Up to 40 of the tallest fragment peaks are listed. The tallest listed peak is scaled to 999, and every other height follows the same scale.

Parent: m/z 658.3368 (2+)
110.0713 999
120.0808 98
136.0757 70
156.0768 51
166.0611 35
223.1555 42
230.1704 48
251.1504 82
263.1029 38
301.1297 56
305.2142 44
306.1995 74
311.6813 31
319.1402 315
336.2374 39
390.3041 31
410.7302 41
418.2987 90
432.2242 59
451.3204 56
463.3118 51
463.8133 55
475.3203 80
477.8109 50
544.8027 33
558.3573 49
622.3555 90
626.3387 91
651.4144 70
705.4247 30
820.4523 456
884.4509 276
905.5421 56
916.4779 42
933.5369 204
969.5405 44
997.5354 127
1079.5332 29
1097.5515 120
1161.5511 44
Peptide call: [TMTpro]-LGM[Oxidation]FDLHY [almost certain, 99%]
PTMs: a TMTpro tag on the N-terminus and oxidation on M3
Precursor error: -1.0 ppm
Backbone bonds with an ion: 5 of 7
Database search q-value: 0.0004
Protein: Alpha-1-antiproteinase (SERPINA1, P34955)
Position in protein: 246-253
Measured neutral mass: 1314.659 Da
Peaks accounted for: imm H at 110.0713, imm F at 120.0808, imm Y at 136.0757, internal LH-CO at 223.1555, internal LH at 251.1504, internal FD at 263.1029, y(2)-H2O at 301.1297, cleaved tag at 305.2142, y(2) at 319.1402, a(1) at 390.3041, b(1) at 418.2987, y(3) at 432.2242, b(2) at 475.3203, b(3)-CH4SO at 558.3573, b(3) at 622.3555, p-CH4SO++ at 626.3387, b(4)-CH4SO at 705.4247, b(5)-CH4SO at 820.4523, b(5) at 884.4509, b(6)-CH4SO at 933.5369, a(6) at 969.5405, b(6) at 997.5354

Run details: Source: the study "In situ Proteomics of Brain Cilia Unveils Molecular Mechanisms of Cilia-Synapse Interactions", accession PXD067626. Material from Mus musculus was analysed. Experimental condition: extract: streptavidin-enriched biotinylated proteins; fraction: fraction 5. Enzymatic digestion was performed using trypsin. Precursor fragmentation: HCD.